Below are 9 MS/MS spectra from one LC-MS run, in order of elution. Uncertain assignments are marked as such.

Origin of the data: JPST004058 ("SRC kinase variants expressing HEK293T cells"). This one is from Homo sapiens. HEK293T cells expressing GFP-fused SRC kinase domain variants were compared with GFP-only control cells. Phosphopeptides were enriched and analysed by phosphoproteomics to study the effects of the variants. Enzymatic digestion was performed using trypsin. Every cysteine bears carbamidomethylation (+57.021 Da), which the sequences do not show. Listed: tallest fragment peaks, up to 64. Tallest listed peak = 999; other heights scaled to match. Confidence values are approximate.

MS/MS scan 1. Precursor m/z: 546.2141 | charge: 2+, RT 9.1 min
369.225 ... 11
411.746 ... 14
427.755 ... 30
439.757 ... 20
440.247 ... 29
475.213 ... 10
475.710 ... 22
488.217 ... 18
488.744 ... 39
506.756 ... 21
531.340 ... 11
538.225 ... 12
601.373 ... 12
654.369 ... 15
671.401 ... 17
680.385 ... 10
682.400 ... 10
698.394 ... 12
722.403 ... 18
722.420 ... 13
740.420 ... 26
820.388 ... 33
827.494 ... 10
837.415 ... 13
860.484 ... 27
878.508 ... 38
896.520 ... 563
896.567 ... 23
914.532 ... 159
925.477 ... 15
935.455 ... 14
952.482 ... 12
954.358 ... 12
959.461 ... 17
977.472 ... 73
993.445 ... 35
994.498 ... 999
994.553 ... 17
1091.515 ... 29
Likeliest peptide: HDS[Phospho]DTSPPR [50%]; HDSDTS[Phospho]PPR [35%]; HDSDT[Phospho]SPPR [5%]
Species: Homo sapiens
Peak assignments under the best match: y8 = 954.358 | y3 = 369.225

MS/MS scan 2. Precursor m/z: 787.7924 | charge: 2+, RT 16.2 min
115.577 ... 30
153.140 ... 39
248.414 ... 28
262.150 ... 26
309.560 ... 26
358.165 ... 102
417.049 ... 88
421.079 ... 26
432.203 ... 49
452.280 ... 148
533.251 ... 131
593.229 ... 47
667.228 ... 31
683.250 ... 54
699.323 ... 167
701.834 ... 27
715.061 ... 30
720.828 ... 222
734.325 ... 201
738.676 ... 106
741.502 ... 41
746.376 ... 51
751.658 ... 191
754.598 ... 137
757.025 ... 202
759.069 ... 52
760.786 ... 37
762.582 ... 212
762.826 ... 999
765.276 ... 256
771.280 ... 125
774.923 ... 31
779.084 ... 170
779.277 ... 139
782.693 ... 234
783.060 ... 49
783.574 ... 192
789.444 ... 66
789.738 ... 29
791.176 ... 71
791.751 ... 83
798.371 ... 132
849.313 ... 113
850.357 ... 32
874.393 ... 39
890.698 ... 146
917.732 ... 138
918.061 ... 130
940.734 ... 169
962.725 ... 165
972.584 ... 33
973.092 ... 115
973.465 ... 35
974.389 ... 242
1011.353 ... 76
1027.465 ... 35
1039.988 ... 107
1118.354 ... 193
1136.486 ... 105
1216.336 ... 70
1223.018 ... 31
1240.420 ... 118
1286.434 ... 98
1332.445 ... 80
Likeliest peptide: IEDVGSDEEDDS[Phospho]GK [75%]; IEDVGS[Phospho]DEEDDSGK [15%]
Peak assignments under the best match: b9 = 974.389 | y10 = 1118.354 | parent-NH3^2+ = 779.277 | b3 = 358.165 | y12 = 1332.445

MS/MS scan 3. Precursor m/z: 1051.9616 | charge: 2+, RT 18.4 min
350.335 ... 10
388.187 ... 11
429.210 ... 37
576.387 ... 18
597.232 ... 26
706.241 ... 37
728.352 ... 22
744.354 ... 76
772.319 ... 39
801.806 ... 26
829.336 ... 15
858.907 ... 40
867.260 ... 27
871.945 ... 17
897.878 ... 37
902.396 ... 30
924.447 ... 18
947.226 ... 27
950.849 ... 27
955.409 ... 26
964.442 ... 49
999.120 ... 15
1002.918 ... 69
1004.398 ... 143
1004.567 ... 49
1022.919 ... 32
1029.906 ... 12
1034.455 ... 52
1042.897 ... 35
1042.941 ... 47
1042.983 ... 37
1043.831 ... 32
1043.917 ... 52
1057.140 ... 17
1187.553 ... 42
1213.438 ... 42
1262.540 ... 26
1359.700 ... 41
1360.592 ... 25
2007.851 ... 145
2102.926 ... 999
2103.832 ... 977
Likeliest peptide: SNVSSPATPTASSSSSTT[Phospho]PTR [35%]; SNVSSPATPTASSSS[Phospho]STTPTR [15%]; SNVSSPATPTASSSSS[Phospho]TTPTR [15%]; SNVSSPATPTASSSSST[Phospho]TPTR [10%]
Peak assignments under the best match: parent = 2102.926 | b8 = 744.354 | parent-H2O^2+ = 1042.941 | b13 = 1187.553 | y12 = 1262.540 | b10-H2O = 924.447 | y7 = 829.336 | b4 = 388.187

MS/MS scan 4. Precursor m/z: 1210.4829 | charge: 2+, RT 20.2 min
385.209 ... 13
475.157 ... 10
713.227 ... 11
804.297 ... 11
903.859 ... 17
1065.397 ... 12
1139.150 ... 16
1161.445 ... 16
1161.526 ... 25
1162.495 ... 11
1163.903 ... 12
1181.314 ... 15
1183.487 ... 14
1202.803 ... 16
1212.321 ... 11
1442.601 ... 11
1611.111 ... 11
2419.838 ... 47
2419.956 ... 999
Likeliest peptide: MGSDGESDQASATSSDEVQS[Phospho]PVR [45%]; MGSDGESDQASATS[Phospho]SDEVQSPVR [5%]; MGSDGESDQASATSS[Phospho]DEVQSPVR [5%]
Peak assignments under the best match: parent = 2419.956 | y10 = 1183.487 | b11 = 1065.397 | y13 = 1442.601

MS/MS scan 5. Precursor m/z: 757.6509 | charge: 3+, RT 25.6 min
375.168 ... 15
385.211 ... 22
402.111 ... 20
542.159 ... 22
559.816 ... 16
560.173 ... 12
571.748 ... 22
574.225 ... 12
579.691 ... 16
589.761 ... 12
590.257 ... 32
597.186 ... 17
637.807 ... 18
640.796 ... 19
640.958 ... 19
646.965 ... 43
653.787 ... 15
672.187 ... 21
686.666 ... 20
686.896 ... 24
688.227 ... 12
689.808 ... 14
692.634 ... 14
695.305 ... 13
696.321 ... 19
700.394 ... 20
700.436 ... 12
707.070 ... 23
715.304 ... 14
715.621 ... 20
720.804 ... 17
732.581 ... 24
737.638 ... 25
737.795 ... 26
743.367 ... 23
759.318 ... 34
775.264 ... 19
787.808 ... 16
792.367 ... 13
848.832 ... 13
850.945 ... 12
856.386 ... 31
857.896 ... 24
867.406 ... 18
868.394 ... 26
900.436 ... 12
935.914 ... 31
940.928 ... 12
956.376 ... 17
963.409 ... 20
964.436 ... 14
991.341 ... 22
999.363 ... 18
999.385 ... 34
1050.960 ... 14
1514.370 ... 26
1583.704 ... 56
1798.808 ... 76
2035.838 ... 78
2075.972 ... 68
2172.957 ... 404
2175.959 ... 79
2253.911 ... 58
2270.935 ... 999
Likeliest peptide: S[Phospho]FSASQSTDREGAS[Phospho]PVTEVR [80%]; SFS[Phospho]ASQSTDREGAS[Phospho]PVTEVR [15%]
Species: Homo sapiens
Peak assignments under the best match: parent = 2270.935 | y16 = 1798.808 | y14 = 1583.704 | b18^2+ = 999.385 | b6-H3PO4 = 590.257 | y15^2+ = 856.386 | y14-H3PO4^2+ = 743.367 | b5-H2O = 542.159 | b9 = 991.341 | y7-H3PO4^2+ = 385.211 | y6 = 700.394 | b3 = 402.111 | y11^2+ = 640.796 | b7 = 775.264 | y7 = 867.406 | b4-H3PO4 = 375.168 | b13-H3PO4^2+ = 653.787 | y12-NH3^2+ = 689.808 | y14^2+ = 792.367 | b11-H3PO4^2+ = 589.761 | b6 = 688.227 | b5 = 560.173 | b10^2+ = 574.225

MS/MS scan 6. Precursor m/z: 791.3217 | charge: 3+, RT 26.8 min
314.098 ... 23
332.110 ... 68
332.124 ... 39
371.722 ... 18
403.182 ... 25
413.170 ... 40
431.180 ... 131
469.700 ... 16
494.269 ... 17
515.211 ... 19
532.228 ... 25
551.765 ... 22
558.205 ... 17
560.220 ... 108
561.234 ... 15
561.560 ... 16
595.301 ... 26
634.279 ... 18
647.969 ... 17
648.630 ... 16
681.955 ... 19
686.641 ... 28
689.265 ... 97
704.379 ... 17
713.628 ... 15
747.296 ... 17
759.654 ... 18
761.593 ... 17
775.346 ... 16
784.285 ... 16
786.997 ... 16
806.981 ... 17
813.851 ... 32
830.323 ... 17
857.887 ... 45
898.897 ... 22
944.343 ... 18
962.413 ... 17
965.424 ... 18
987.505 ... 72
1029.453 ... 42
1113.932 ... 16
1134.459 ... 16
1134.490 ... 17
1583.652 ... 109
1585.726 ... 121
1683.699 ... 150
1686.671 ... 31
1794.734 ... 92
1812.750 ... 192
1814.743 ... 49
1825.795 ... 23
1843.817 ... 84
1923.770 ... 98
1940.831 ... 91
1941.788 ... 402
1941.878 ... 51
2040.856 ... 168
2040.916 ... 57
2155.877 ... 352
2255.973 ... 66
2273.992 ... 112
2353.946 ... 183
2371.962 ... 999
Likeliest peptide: DTDVEEGS[Phospho]EVEDERPAWNSK [85%]
Intensity explained: 72%; Bonds covered: 8 of 19; Species: Homo sapiens
Peak assignments: parent = 2371.962 | y16 = 1941.788 | y18 = 2155.877 | y15 = 1812.750 | y17 = 2040.856 | y14 = 1683.699 | b4 = 431.180 | y14-H3PO4 = 1585.726 | b5 = 560.220 | y16-H2O = 1923.770 | b6 = 689.265 | y15-H2O = 1794.734 | y16-H3PO4 = 1843.817 | y8 = 987.505 | b3 = 332.110 | y15-H3PO4^2+ = 857.887 | y18-H3PO4^2+ = 1029.453 | b4-H2O = 413.170 | y13^2+ = 813.851 | a4 = 403.182 | a5 = 532.228 | b3-H2O = 314.098 | y9^2+ = 551.765 | b9-H3PO4 = 944.343

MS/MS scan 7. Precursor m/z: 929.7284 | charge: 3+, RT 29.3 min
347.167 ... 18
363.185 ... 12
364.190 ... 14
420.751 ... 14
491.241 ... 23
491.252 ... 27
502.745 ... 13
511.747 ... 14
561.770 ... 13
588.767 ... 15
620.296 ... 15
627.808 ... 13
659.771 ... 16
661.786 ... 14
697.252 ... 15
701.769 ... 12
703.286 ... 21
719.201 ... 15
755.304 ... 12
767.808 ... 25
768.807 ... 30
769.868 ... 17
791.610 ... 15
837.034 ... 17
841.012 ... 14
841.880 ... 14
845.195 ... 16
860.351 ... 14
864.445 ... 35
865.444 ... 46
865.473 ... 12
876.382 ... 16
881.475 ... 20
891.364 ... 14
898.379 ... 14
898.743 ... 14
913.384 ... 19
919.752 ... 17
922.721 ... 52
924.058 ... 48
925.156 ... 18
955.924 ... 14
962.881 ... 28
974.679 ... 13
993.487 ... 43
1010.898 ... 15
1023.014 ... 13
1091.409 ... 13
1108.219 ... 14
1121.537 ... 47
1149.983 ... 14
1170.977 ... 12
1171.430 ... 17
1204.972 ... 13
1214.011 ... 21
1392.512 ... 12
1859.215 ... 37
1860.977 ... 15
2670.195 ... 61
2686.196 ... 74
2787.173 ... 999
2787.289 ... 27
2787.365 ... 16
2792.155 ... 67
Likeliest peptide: LPQQDHTTTT[Phospho]DSEMEEPYLQESK [25%]; LPQQDHT[Phospho]TTTDSEMEEPYLQESK [20%]; LPQQDHTT[Phospho]TTDSEMEEPYLQESK [20%]; LPQQDHTTT[Phospho]TDSEMEEPYLQESK [15%]
Peak assignments under the best match: parent = 2787.173 | parent-NH3^3+ = 924.058 | y8 = 993.487 | y7 = 864.445 | b13^2+ = 767.808 | y4 = 491.241 | b12^2+ = 703.286 | b16-H3PO4^2+ = 913.384 | b11^2+ = 659.771 | b17^2+ = 1010.898 | b9^2+ = 511.747 | y9^2+ = 561.770 | b9-H2O^2+ = 502.745 | y3 = 363.185

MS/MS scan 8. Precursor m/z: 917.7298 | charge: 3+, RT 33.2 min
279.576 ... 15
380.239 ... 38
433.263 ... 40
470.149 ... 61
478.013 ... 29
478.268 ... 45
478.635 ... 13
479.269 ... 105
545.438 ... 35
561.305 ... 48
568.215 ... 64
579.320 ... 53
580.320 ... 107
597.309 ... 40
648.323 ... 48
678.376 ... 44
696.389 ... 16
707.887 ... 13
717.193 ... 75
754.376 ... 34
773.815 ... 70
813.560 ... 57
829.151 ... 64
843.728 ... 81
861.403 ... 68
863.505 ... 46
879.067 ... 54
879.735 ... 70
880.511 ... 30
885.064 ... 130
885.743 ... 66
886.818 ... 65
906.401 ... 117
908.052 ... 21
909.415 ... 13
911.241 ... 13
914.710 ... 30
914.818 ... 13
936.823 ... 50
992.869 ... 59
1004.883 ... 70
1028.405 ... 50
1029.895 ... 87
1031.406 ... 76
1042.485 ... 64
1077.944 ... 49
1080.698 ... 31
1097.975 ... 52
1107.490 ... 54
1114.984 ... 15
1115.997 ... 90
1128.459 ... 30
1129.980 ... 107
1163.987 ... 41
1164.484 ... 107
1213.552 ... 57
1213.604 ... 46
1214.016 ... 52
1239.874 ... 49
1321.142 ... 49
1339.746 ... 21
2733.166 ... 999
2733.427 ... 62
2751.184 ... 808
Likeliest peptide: EPVVATVALTEARDS[Phospho]DS[Phospho]SDTDEKR [20%]; EPVVATVALTEARDS[Phospho]DSS[Phospho]DTDEKR [20%]; EPVVATVALTEARDSDS[Phospho]S[Phospho]DTDEKR [20%]; EPVVATVALT[Phospho]EARDS[Phospho]DSSDTDEKR [10%]
Peak assignments under the best match: parent = 2751.184 | parent-H3PO4^3+ = 885.064 | y20^2+ isotope = 1164.484 | y16^2+ = 992.869 | b6-H2O = 579.320 | y17^2+ = 1028.405 | y18^2+ = 1077.944 | y5 = 648.323 | b5-H2O = 478.268 | b7-H2O = 678.376 | y20^2+ = 1163.987 | b9 = 880.511 | y19^2+ = 1128.459 | b7 = 696.389 | y20-H3PO4^2+ = 1114.984

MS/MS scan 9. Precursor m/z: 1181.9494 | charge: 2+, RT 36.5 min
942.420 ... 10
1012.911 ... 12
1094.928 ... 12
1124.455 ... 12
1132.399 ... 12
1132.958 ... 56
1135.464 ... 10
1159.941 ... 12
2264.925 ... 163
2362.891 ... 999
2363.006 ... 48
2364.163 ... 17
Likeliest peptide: LKLEDDS[Phospho]EES[Phospho]DAEFDEGFK [60%]
Peak assignments: parent = 2362.891 | parent-H3PO4^2+ = 1132.958 | y8 = 942.420